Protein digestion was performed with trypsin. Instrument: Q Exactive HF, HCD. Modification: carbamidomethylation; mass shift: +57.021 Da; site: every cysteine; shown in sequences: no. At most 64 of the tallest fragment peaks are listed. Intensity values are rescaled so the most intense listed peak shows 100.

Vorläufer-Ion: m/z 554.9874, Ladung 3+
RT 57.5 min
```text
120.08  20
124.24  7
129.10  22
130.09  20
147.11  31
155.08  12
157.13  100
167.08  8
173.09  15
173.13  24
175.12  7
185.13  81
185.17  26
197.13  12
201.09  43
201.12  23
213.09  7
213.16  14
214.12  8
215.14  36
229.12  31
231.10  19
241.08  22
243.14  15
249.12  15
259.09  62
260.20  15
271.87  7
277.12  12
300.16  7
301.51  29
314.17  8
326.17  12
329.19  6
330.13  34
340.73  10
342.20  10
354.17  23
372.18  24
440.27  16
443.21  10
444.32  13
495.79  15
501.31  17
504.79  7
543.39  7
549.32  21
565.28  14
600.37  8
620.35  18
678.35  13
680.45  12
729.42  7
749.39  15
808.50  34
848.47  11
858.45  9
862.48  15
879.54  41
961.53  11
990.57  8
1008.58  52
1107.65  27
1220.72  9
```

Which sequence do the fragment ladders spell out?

Converting the precursor at m/z 554.9874 (3+) to neutral mass gives 1661.940 Da.

y fragments, read from the C-terminus, starting with one water and one proton (19.018):
y1 147.11: +128.09 = K
y2 260.20: +113.09 = L/I
y4 444.32: +184.12 = a mass that would fit A + L/I
y5 543.39: +99.07 = V
y6 680.45: +137.06 = H
y(n) 808.50: +128.05 = a mass that would fit Q, or A + G
y(n) 879.54: +71.04 = A
y(n) 1008.58: +129.04 = E
y(n) 1107.65: +99.07 = V
y(n) 1220.72: +113.07 = L/I
Step from the final y ion to the whole peptide (MH+): 442.23 = residues left unassigned

Take a proton (1.007) as the start and read the b series from the N-terminus:
b2 185.13: +184.12 = a mass that would fit A + L/I
b3 314.17: +129.04 = E
b4 443.21: +129.04 = E

Reading, N- to C-terminus: <184.12>EELVEA<128.05>HV<184.12>LK (unresolved stretches are given as masses). L = Leu or Ile.

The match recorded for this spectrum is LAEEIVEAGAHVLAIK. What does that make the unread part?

184.12: LA, 184.121 by calculation
128.05: GA, 128.059 by calculation
184.12: LA, 184.121 by calculation
The whole peptide comes to 1661.935 Da, against 1661.940 measured.

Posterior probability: 99%
Ion assignments:
129.10  y1-H2O
130.09  y1-NH3
147.11  y1
157.13  a2
173.09  int AE-CO
185.13  b2
185.17  int IV-CO
201.09  int AE
201.12  int VE-CO
213.16  int IV
215.14  int EI-CO
229.12  int VE
231.10  int EE-CO
241.08  int EE-H2O
243.14  int EI
259.09  int EE
260.20  y2
300.16  int VEA
314.17  b3
330.13  int AEE
340.73  y6²⁺
342.20  int EIV
354.17  int EEI-H2O
372.18  int EEI
440.27  y9²⁺
443.21  b4
444.32  y4
495.79  y10-H2O²⁺
504.79  y10²⁺
543.39  y5
549.32  parent-NH3³⁺
680.45  y6
808.50  y8
879.54  y9
990.57  y10-H2O
1008.58  y10
1107.65  y11
1220.72  y12